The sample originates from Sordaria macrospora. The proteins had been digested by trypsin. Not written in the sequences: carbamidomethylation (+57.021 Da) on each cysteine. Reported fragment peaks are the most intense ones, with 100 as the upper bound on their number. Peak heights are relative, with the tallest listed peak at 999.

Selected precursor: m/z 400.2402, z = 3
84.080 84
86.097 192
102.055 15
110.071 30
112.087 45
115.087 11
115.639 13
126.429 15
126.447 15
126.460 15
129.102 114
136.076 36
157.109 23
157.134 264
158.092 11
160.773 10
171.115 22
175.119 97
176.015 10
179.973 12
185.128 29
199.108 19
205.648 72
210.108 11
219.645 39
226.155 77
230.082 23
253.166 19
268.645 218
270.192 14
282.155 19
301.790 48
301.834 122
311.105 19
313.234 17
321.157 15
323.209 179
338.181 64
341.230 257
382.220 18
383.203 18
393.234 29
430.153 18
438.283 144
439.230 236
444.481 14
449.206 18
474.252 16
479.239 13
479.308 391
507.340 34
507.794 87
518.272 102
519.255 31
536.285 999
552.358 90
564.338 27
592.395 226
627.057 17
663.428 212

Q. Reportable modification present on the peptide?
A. No, none.

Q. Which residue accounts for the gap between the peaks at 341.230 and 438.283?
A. It works out to 97.053, which fits proline (P) (residue mass 97.053).

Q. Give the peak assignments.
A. 175.119 = y(1) +R | 338.181 = y(2) +Y | 439.230 = y(3) +T | 536.285 = y(4) +P | 268.645 = y(4)^2 | 507.794 = y(8)^2 | 564.338 = y(9)^2 +L | 185.128 = b(2) +AL | 341.230 = b(3) +R | 438.283 = b(4) +P | 219.645 = b(4)^2 | 663.428 = b(6) +PK | 157.109 = y(1)-H2O | 158.092 = y(1)-NH3 | 321.157 = y(2)-NH3 | 518.272 = y(4)-H2O | 519.255 = y(4)-NH3 | 157.134 = a(2) | 313.234 = a(3) | 199.108 = int PT | 226.155 = int PK | 270.192 = int LR | 323.209 = int PPK | 479.308 = int RPPK | 84.080 = immonium K-NH3 | 86.097 = immonium L/I | 112.087 = immonium R-NH3 | 136.076 = immonium Y

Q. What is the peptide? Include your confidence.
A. {"ALRPPKPTYR": 0.99}

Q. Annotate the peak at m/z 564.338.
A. m/z 564.338, ion y(9)^2, the last 9 residues (LRPPKPTYR), charge 2+.

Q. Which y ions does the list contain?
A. y1, y2, y3, y4, y8 and y9.